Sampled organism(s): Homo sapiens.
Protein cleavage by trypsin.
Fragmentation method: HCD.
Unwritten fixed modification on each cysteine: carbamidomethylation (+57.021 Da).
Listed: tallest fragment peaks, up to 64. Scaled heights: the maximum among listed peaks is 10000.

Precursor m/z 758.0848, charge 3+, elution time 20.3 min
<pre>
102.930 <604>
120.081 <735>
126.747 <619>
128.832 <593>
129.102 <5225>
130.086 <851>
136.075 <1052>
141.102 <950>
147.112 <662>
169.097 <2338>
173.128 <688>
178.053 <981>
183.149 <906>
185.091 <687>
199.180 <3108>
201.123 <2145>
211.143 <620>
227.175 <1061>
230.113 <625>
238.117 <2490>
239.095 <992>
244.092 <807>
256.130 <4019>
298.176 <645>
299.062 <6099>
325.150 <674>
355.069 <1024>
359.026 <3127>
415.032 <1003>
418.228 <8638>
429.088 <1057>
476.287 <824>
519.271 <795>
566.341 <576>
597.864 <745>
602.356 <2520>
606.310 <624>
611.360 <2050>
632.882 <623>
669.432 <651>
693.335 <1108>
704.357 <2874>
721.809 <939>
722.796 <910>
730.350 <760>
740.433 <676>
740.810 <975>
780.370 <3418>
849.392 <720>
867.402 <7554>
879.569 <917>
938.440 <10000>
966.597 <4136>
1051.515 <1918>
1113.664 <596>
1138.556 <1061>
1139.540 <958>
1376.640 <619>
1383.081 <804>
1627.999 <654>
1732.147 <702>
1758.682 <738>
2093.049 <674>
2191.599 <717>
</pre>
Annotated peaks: 129.102 is y1-H2O | 130.086 is y1-NH3 | 141.102 is int. AP-CO | 147.112 is y1 | 169.097 is int. AP | 173.128 is int. IS-CO | 183.149 is int. PI-CO | 185.091 is int. SP | 199.180 is a2 | 201.123 is int. IS | 211.143 is int. PI | 227.175 is b2 | 238.117 is int. SPA-H2O | 256.130 is int. SPA | 298.176 is int. PIS | 418.228 is y4 | 519.271 is y5 | 602.356 is b12-H2O 2+ | 606.310 is y6 | 611.360 is b12 2+ | 669.432 is b6 | 693.335 is y7 | 780.370 is y8 | 849.392 is y9-H2O | 867.402 is y9 | 879.569 is b8 | 938.440 is y10 | 966.597 is b9 | 1051.515 is y11 | 1138.556 is y12 | 1376.640 is y15-NH3
Peptide: LLKKDAPISPASIASSSSTPSSK
Assignment confidence: 99%
Matched intensity: 67%
Protein's organism: Homo sapiens
Measured neutral mass: 2271.233 Da
Stretches of unproven order: K3-A6, P7-I8, P10-A11, P20-S22